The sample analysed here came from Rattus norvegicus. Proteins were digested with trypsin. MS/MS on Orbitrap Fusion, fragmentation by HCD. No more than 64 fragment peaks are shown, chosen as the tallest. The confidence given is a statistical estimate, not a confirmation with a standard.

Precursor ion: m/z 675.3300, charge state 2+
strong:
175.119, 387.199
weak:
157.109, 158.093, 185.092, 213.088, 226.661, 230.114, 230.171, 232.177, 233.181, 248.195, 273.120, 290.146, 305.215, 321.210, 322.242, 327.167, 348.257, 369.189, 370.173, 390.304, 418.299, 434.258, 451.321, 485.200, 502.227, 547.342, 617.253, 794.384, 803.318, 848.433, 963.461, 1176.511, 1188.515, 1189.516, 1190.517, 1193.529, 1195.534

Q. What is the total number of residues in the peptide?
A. Peptide length = 9 residues.

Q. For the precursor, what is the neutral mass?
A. 1348.645 Da, calculated as (m/z − 1.00728) × 2.

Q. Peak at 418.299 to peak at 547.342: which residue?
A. The interval measures 129.043 and matches glutamate (E), residue mass 129.043.

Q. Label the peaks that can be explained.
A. y1 +R 175.12 | y2 +D 290.15 | y3 +P 387.20 | y4 +D 502.23 | y5 +D 617.25 | y7 +GE 803.32 | b1 +[TMTpro]-L 418.30 | b2 +E 547.34 | b5 +GED 848.43 | b6 +D 963.46 | y1-H2O 157.11 | y1-NH3 158.09 | y2-NH3 273.12 | y3-H2O 369.19 | y3-NH3 370.17 | y4-NH3 485.20 | a1 390.30 | internal-DP-CO 185.09 | internal-DP 213.09 | intact tag 305.22

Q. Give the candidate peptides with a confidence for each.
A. [TMTpro]-LEGEDDPDR (confidence 0.99)

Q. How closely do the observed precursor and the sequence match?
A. A theoretical m/z of 675.3288 puts the error at +1.7 ppm.

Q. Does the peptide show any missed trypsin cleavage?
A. No.

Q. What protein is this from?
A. Chromogranin-A (Chga, P10354), residues 377 to 385.

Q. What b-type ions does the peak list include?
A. b1, b2, b5 and b6.